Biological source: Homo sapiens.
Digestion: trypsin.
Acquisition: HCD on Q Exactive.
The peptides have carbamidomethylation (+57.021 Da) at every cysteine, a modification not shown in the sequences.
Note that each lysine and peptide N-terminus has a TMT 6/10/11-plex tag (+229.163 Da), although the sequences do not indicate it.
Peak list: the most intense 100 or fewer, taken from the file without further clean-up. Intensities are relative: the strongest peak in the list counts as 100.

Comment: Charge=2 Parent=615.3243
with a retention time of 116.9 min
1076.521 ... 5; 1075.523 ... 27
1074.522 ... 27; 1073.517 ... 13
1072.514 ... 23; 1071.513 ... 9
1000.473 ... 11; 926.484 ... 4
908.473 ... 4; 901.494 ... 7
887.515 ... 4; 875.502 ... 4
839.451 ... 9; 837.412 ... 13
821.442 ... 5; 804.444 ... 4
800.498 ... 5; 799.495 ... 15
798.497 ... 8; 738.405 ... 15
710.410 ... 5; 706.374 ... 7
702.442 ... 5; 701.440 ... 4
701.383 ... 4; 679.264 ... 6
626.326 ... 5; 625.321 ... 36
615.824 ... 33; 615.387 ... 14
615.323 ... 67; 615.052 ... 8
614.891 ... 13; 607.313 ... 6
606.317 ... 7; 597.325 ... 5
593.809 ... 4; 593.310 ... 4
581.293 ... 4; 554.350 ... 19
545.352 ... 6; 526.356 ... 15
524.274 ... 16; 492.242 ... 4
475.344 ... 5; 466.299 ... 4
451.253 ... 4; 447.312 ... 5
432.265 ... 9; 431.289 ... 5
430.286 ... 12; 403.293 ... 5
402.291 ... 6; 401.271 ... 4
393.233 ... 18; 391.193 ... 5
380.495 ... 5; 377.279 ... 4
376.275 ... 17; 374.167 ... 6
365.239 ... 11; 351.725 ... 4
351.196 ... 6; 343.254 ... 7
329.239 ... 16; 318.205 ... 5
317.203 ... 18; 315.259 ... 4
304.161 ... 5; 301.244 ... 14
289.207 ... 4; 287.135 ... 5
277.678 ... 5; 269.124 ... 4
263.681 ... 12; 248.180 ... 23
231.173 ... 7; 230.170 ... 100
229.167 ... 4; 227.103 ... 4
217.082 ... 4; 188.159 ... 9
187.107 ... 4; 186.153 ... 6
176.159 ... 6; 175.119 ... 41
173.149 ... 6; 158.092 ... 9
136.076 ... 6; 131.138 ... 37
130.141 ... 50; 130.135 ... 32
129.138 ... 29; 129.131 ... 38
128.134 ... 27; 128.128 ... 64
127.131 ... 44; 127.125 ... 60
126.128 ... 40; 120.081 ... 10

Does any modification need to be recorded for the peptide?
No reportable modification.

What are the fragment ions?
175.119 = y1 +R | 304.161 = y2 +E | 391.193 = y3 +S | 492.242 = y4 +T | 706.374 = y6 +TI | 837.412 = y7 +M | 393.233 = b1 +Y | 524.274 = b2 +M | 625.321 = b3 +T | 738.405 = b4 +I | 839.451 = b5 +T | 926.484 = b6 +S | 158.092 = y1-NH3 | 287.135 = y2-NH3 | 374.167 = y3-NH3 | 821.442 = b5-H2O | 908.473 = b6-H2O | 365.239 = a1 | 597.325 = a3 | 710.410 = a4 | 606.317 = parent-H2O²⁺ | 615.323 = parent²⁺ | 136.076 = immonium Y | 230.170 = whole tag | 126.128 = reporter | 127.125 = reporter | 127.131 = reporter | 128.128 = reporter | 128.134 = reporter | 129.131 = reporter | 129.138 = reporter | 130.135 = reporter | 130.141 = reporter | 131.138 = reporter | 231.173 = whole tag 13C | 615.824 = parent²⁺ 13C | 626.326 = b3 13C

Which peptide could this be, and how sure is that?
{"YMTITSER": "99%"}

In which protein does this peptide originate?
EGF-containing fibulin-like extracellular matrix protein 2 (EFEMP2, O95967), residues 347 to 354.

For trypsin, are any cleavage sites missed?
It has none.